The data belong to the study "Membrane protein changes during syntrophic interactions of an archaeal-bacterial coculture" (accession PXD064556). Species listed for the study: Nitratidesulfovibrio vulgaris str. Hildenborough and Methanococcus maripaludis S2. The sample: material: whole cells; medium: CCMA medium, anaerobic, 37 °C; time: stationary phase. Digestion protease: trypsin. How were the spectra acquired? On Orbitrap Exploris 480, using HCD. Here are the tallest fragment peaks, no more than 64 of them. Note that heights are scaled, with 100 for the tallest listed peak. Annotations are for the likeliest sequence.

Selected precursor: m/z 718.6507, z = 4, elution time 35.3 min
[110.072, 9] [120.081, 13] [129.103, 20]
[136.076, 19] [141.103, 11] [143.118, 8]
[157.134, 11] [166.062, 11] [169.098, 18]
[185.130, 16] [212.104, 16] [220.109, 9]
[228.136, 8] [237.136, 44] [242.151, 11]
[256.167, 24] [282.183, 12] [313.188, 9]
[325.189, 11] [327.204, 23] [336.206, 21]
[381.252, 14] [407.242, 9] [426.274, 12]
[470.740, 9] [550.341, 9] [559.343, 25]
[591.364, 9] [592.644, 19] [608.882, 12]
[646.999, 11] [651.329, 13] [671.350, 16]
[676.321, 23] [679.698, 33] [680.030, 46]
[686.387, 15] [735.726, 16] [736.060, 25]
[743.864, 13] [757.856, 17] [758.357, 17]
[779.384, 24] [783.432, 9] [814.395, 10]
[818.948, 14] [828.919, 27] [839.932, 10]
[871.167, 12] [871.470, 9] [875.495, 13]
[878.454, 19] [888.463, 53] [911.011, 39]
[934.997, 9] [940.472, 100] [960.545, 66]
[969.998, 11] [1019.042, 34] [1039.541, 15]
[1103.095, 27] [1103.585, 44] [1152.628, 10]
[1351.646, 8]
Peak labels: 671.350: y6; 743.864: y14++; 779.384: y15++ +A; 828.919: y16++ +V; 878.454: y17++ +V; 934.997: y18++ +L; 1019.042: y20++ +PA; 679.698: y20+++; 1103.095: y22++ +PA; 735.726: y22+++; 185.130: b2 +AL; 256.167: b3 +A; 327.204: b4 +A; 426.274: b5 +V; 157.134: a2; 228.136: internal VAG; 242.151: internal AAV; 282.183: internal LPA; 313.188: internal AAVA; 381.252: internal PALV; 110.072: imm. H; 680.030: y20+++ M+1; 736.060: y22+++ M+1
Match: ALAAVAGLPAPALVVAAAQDHGVHPVEGNR - 90%
PTMs: none
Formula: C127H207N39O37
Calculated monoisotopic mass: 2870.5515 Da
Mass error: +7.7 ppm
Intensity explained: 35%
From protein: Pyruvate formate lyase-activating protein (Dvul_0572, A0A0H3A7Y7)
Location: 137-166
Residues the ladder does not order: A1-L2, A6-L8, P9-A10, P11-A12, A17-H24, P25-R30